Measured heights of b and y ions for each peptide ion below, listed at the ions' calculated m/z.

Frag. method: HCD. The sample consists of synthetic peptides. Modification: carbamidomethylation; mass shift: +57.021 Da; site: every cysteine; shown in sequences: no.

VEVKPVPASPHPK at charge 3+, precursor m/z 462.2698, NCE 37
- (147.113;10) [y(1)]
- (229.118;68) [b(2)]
- (239.642;4) [y(4)²⁺]
- (244.166;85) [y(2)]
- (277.171;4) [b(5)²⁺]
- (283.158;3) [y(5)²⁺]
- (326.705;2) [b(6)²⁺]
- (328.187;10) [b(3)]
- (367.203;32) [y(7)²⁺]
- (375.231;2) [b(7)²⁺]
- (381.224;27) [y(3)]
- (454.266;6) [b(9)²⁺]
- (456.282;4) [b(4)]
- (465.264;1) [y(9)²⁺]
- (478.277;40) [y(4)]
- (529.311;7) [y(10)²⁺]
- (553.334;20) [b(5)]
- (565.309;34) [y(5)]
- (636.346;45) [y(6)]
- (652.403;22) [b(6)]
- (733.399;100) [y(7)]
- (820.493;2) [b(8)]
- (832.468;4) [y(8)]
- (907.525;1) [b(9)]
- (929.520;40) [y(9)]
- (1057.615;1) [y(10)]

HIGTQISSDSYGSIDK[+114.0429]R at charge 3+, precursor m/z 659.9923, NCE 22
- (175.119;5) [y(1)]
- (251.150;10) [b(2)]
- (323.188;3) [y(4)²⁺]
- (325.685;4) [b(6)²⁺]
- (366.704;3) [y(5)²⁺]
- (369.201;12) [b(7)²⁺]
- (395.214;17) [y(6)²⁺]
- (417.257;18) [y(2)]
- (470.230;6) [b(9)²⁺]
- (476.746;16) [y(7)²⁺]
- (513.746;26) [b(10)²⁺]
- (520.262;20) [y(8)²⁺]
- (532.284;45) [y(3)]
- (537.278;20) [b(5)]
- (577.775;8) [y(9)²⁺]
- (595.278;4) [b(11)²⁺]
- (621.291;9) [y(10)²⁺]
- (623.789;16) [b(12)²⁺]
- (645.368;23) [y(4)]
- (650.362;37) [b(6)]
- (664.807;7) [y(11)²⁺]
- (667.305;8) [b(13)²⁺]
- (732.400;30) [y(5)]
- (737.394;15) [b(7)]
- (781.360;4) [b(15)²⁺]
- (789.421;100) [y(6)]
- (824.426;6) [b(8)]
- (864.413;23) [y(15)²⁺]
- (920.955;5) [y(16)²⁺]
- (939.453;23) [b(9)]
- (952.485;23) [y(7)]
- (1026.485;36) [b(10)]
- (1039.517;10) [y(8)]
- (1154.544;4) [y(9)]
- (1189.548;11) [b(11)]
- (1241.576;8) [y(10)]
- (1246.570;7) [b(12)]
- (1328.608;5) [y(11)]
- (1333.602;7) [b(13)]

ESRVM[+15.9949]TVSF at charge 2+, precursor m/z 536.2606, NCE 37
- (166.086;100) [y(1)]
- (253.118;79) [y(2)]
- (310.147;4) [b(5)²⁺]
- (360.671;3) [b(6)²⁺]
- (373.183;7) [b(3)]
- (453.721;1) [b(8)²⁺]
- (472.251;6) [b(4)]
- (619.287;22) [b(5)]
- (720.334;47) [b(6)]
- (819.403;26) [b(7)]
- (906.435;13) [b(8)]

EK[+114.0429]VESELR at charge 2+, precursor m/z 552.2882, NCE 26
- (175.119;9) [y(1)]
- (288.203;23) [y(2)]
- (372.188;17) [b(2)]
- (417.246;7) [y(3)]
- (471.256;11) [b(3)]
- (487.767;10) [y(7)²⁺]
- (504.278;37) [y(4)]
- (600.299;1) [b(4)]
- (633.320;71) [y(5)]
- (732.389;100) [y(6)]
- (816.373;3) [b(6)]
- (929.457;1) [b(7)]